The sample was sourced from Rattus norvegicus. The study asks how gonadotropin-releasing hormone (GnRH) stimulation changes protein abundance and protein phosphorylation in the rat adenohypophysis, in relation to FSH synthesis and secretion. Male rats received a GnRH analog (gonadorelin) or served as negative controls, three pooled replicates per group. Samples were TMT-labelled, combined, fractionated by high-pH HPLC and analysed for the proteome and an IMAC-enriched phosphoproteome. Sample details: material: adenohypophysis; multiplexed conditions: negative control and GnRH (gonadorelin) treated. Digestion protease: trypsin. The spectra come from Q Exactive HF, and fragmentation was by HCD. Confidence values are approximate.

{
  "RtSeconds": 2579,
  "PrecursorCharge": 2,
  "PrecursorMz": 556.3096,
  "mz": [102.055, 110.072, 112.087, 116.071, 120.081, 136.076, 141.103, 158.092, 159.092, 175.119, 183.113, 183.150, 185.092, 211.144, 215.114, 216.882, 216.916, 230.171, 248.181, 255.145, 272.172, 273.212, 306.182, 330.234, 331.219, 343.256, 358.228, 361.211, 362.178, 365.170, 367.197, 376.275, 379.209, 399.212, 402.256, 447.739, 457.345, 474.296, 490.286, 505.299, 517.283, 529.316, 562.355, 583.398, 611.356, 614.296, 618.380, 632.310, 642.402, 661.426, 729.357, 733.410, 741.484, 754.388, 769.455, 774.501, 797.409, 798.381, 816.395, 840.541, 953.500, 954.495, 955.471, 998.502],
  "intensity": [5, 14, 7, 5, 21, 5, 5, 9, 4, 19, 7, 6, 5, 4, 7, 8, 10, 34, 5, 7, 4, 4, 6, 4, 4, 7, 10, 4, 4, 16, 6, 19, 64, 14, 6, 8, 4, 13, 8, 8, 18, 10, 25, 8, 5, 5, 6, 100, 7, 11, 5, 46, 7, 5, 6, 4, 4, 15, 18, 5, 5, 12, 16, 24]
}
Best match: [TMT6plex]-QFLDFGR (0.95)
Modified residues: a TMT 6/10/11-plex tag on the N-terminus | Formula: C49[13C]4H79N12[15N]O13 | Calculated monoisotopic mass: 1110.6025 Da | Explained intensity: 32% | Backbone bonds with an ion: 5 of 6 | Source protein: Protein-serine/threonine kinase (Pdk3, A6IPZ9) | Position in protein: 31-37 | Organism: Rattus norvegicus | Precursor neutral mass: 1110.605 Da | Residues whose order the peaks leave open: F5-G6
Assigned peaks: {"y1": 175.119, "y3": 379.209, "y6": 754.388, "b1": 358.228, "b2": 505.299, "b3": 618.380, "b4": 733.410, "y1-17": 158.092, "y2-17": 215.114, "y3-17": 362.178, "a1": 330.234, "imm. R-17": 112.087, "imm. F": 120.081, "tag ion": 230.171}
Another precursor seems to contribute: [TMT6plex]-LADIVVPR, 2+, precursor 556.36. Ions: y2 272.172, b3 529.316, b4 642.402, y7 769.455, b6 840.541